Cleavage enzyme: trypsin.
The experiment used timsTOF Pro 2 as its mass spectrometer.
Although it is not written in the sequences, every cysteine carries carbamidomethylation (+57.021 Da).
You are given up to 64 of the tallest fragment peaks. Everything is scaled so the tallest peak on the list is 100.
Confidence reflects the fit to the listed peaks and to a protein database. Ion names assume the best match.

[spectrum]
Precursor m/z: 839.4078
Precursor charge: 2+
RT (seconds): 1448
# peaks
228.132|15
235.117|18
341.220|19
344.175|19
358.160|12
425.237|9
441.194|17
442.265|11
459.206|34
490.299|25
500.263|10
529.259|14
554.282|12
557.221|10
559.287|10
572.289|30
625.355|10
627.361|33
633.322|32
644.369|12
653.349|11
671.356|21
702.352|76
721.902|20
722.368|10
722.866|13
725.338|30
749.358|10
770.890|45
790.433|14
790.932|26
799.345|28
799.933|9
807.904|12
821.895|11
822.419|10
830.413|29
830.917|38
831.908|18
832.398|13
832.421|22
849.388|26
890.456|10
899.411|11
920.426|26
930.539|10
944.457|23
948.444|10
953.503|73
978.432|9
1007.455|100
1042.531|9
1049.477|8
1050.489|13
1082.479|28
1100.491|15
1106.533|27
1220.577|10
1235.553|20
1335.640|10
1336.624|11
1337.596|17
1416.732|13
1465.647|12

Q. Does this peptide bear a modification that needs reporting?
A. Yes. To be listed: oxidation on M9.

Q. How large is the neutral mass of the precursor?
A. Applying (m/z − 1.00728) × 2 yields 1676.801 Da.

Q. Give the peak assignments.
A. 702.35 y6, 849.39 y7 +M[Oxidation], 920.43 y8 +A, 1007.46 y9 +S, 1106.53 y10 +V, 344.18 b3 +TLE, 459.21 b4 +D, 572.29 b5 +L, 671.36 b6 +V, 1042.53 y10-64, 441.19 b4-18, 554.28 b5-18, 653.35 b6-18, 830.41 precursor-18^2, 358.16 internal LED, 830.92 precursor-18^2 13C

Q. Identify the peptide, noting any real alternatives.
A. TLEDLVSAM[Oxidation]PQNSTR - 99%
Further peaks fit a co-eluting peptide: NLLTGETEADPEM[Oxidation]IK [z=2] - 228.13 b2, 341.22 b3, 442.27 b4, 633.32 y5, 1049.48 y9